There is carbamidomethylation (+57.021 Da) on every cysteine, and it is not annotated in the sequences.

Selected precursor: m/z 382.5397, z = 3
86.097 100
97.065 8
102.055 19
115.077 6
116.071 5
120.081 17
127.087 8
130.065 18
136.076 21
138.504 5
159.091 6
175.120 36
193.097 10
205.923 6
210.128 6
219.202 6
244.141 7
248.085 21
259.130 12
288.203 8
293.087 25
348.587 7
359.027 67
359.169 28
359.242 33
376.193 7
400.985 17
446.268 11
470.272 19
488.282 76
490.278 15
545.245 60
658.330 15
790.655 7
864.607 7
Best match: SRDWLEAIR
Reliability: 0.99
Mods: none | Elemental formula: C50H80N16O15 | Monoisotopic mass: 1144.5989 Da | Matched intensity: 56% | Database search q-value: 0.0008
Peak assignments:
86.097	immonium L/I
102.055	immonium E
159.091	immonium W
175.120	y1
244.141	b2
288.203	y2
359.169	b3
359.242	y3
470.272	y4-H2O
488.282	y4
545.245	b4
658.330	b5

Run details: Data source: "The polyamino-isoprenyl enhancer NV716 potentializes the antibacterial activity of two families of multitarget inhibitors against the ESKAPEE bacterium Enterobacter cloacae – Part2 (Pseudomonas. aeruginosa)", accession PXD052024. Source species: Pseudomonas aeruginosa BWHPSA046. Target proteins of the cyclophostin/cyclipostin analog inhibitor probe CyC32yne were captured from a total lysate of Pseudomonas aeruginosa PAO1 by click-chemistry activity-based protein profiling. Probe-treated lysate was compared with a DMSO control lysate by label-free proteomics. Sample details: strain: PAO1; material: total cell lysate; extract: streptavidin enrichment of desthiobiotin-clicked proteins. Digestion was done with trypsin. Source instrument: Q Exactive Plus. Peaks come from MaxQuant's processed lists, in which most multiply charged fragments are given as 1+.